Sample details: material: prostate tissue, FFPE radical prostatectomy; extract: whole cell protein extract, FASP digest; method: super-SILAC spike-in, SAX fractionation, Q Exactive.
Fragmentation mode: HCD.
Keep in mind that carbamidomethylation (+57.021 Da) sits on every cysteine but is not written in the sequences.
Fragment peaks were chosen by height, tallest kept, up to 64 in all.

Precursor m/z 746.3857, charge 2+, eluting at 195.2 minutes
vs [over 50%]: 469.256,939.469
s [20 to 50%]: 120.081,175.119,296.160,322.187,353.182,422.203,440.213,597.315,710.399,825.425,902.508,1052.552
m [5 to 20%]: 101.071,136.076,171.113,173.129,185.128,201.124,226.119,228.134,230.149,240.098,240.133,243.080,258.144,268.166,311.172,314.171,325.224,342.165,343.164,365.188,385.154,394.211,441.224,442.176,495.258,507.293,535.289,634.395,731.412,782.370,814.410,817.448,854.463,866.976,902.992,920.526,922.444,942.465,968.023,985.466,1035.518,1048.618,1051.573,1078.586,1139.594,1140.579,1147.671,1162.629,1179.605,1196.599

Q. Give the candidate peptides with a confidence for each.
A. [Gln->pyro-Glu]-QALGSLNDLQFFR [99%]

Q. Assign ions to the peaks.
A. 101.071 [Q immonium]; 120.081 [F immonium]; 171.113 [internal LG]; 173.129 [internal SL-CO]; 175.119 [y1]; 185.128 [internal AL]; 201.124 [internal SL]; 228.134 [internal LN]; 240.133 [internal LGS-H2O]; 258.144 [internal LGS]; 268.166 [a3]; 296.160 [b3]; 322.187 [y2]; 343.164 [internal LND]; 353.182 [b4]; 422.203 [b5-H2O]; 440.213 [b5]; 469.256 [y3]; 535.289 [b6-H2O]; 597.315 [y4]; 710.399 [y5]; 782.370 [b8]; 825.425 [y6]; 922.444 [y7-NH3]; 939.469 [y7]; 1035.518 [y8-NH3]; 1052.552 [y8]; 1139.594 [y9]; 1196.599 [y10]

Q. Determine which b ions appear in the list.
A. b3, b4, b5 and b8.

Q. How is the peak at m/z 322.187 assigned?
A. The identity of the m/z 322.187 peak is y2: the last 2 residues (FR), charge 1+.

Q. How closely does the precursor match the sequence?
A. Compared with the calculated m/z (746.3832), the error amounts to +3.4 ppm.